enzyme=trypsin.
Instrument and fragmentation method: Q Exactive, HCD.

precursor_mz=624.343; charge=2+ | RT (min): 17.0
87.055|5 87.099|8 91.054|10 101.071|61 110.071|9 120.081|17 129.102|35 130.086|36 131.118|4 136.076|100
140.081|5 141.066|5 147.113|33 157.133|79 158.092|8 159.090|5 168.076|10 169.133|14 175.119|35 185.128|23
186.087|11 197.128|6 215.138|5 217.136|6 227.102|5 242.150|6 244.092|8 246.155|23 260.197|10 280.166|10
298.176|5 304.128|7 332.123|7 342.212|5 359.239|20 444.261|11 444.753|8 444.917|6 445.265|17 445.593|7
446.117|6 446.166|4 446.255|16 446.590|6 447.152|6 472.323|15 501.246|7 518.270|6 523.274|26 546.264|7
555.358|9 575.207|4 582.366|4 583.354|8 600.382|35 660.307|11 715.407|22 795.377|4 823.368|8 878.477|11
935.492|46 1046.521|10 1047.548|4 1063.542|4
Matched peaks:
- 175.119: y1
- 246.155: y2
- 359.239: y3
- 472.323: y4
- 600.382: y5
- 715.407: y6
- 878.477: y7
- 935.492: y8
- 1063.542: y9
- 185.128: b2
- 158.092: y1-NH3
- 342.212: y3-NH3
- 583.354: y5-NH3
- 1046.521: y9-NH3
- 523.274: y9-H2O++
- 157.133: a2
- 186.087: internal-QG
- 242.150: internal-LQ
- 244.092: internal-DQ
- 101.071: Imm-Q
- 136.076: Imm-Y
Sequence: ALQGYDQLLAR (99%)
Mods: none | Chemical formula: C55H90N16O17 | Calculated monoisotopic mass: 1246.6670 Da | Explained intensity: 58% | Precursor neutral mass: 1246.671 Da | Residues whose order the peaks leave open: A1-L2